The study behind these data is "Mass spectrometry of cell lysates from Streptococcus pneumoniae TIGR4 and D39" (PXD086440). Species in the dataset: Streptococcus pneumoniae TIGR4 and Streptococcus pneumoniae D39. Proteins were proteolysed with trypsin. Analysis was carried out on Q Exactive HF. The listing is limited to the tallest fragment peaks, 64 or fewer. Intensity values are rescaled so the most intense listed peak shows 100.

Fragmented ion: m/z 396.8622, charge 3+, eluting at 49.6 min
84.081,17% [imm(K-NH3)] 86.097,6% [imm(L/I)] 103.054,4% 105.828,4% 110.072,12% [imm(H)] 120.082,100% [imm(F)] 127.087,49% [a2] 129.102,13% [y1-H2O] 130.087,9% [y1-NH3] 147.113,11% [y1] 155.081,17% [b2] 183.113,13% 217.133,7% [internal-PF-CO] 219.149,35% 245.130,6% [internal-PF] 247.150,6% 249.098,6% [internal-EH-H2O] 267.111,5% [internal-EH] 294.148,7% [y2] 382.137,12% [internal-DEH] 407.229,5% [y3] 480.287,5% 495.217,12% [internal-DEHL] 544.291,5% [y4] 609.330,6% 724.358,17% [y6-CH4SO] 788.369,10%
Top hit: GPFVDEHLM[Oxidation]K
Conf.: 99%
PTMs: oxidation on M9
Elemental formula: C53H81N13O16S
Mass error: +0.2 ppm
Cleavages seen: 5 of 9
Neutral mass: 1187.565 Da